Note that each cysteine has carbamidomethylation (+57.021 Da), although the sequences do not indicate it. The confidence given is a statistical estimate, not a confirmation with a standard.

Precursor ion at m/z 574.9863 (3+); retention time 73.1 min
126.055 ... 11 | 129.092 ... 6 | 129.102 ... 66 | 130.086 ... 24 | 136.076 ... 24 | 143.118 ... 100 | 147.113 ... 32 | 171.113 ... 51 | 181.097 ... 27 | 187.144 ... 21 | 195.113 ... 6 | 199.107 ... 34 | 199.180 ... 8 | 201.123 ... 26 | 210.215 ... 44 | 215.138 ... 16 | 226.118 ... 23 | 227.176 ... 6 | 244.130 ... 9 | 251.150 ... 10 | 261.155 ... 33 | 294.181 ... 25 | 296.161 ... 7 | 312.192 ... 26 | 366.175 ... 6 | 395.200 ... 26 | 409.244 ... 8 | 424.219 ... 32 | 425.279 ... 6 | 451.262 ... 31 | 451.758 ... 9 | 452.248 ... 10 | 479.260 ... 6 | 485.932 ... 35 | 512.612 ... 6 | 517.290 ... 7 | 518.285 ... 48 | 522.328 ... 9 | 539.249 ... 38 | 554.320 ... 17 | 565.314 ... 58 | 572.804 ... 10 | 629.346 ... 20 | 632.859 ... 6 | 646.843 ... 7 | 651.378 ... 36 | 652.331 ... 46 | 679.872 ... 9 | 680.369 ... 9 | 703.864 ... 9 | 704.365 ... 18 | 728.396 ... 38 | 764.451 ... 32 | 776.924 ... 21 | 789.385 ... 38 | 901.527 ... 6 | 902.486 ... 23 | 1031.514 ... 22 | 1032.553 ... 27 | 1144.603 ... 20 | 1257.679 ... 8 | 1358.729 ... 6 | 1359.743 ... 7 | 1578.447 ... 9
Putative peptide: GLPPTLLELHLDYNK
How sure: 99%
Calculated mass: 1721.9352 Da; Bond coverage: 13 of 14; Protein: Asporin (ASPN, Q9BXN1); Protein positions: 238-252
Fragment annotation:
126.055 ... 11 = n/a | 129.092 ... 6 = n/a | 129.102 ... 66 = y1-H2O | 130.086 ... 24 = y1-NH3 | 136.076 ... 24 = immonium Y | 143.118 ... 100 = a2 | 147.113 ... 32 = y1 | 171.113 ... 51 = b2 | 181.097 ... 27 = internal PT-H2O | 187.144 ... 21 = internal TL-CO | 195.113 ... 6 = internal PP | 199.107 ... 34 = internal PT | 199.180 ... 8 = internal LL-CO | 201.123 ... 26 = n/a | 210.215 ... 44 = n/a | 215.138 ... 16 = internal TL | 226.118 ... 23 = n/a | 227.176 ... 6 = internal LL | 244.130 ... 9 = y2-NH3 | 251.150 ... 10 = internal LH | 261.155 ... 33 = y2 | 294.181 ... 25 = internal PTL-H2O | 296.161 ... 7 = internal PPT | 312.192 ... 26 = internal PTL | 366.175 ... 6 = internal HLD | 395.200 ... 26 = y6 2+ | 409.244 ... 8 = internal LPPT | 424.219 ... 32 = y3 | 425.279 ... 6 = internal PTLL | 451.262 ... 31 = n/a | 451.758 ... 9 = n/a | 452.248 ... 10 = n/a | 479.260 ... 6 = internal LHLD | 485.932 ... 35 = y12 3+ | 512.612 ... 6 = n/a | 517.290 ... 7 = n/a | 518.285 ... 48 = y13 3+ | 522.328 ... 9 = internal PPTLL | 539.249 ... 38 = y4 | 554.320 ... 17 = internal PTLLE | 565.314 ... 58 = n/a | 572.804 ... 10 = y9 2+ | 629.346 ... 20 = y10 2+ | 632.859 ... 6 = n/a | 646.843 ... 7 = n/a | 651.378 ... 36 = n/a | 652.331 ... 46 = y5 | 679.872 ... 9 = y11 2+ | 680.369 ... 9 = y11 2+ iso1 | 703.864 ... 9 = n/a | 704.365 ... 18 = n/a | 728.396 ... 38 = y12 2+ | 764.451 ... 32 = n/a | 776.924 ... 21 = y13 2+ | 789.385 ... 38 = y6 | 901.527 ... 6 = n/a | 902.486 ... 23 = y7 | 1031.514 ... 22 = y8 | 1032.553 ... 27 = n/a | 1144.603 ... 20 = y9 | 1257.679 ... 8 = y10 | 1358.729 ... 6 = y11 | 1359.743 ... 7 = y11 iso1 | 1578.447 ... 9 = n/a

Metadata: Sample source (organism): Homo sapiens. Experimental condition: material: aortic valve leaflet; extract: 4 M guanidine hydrochloride extract (core matrisome), deglycosylated. Cleaved with trypsin. Acquisition: HCD on Q Exactive HF.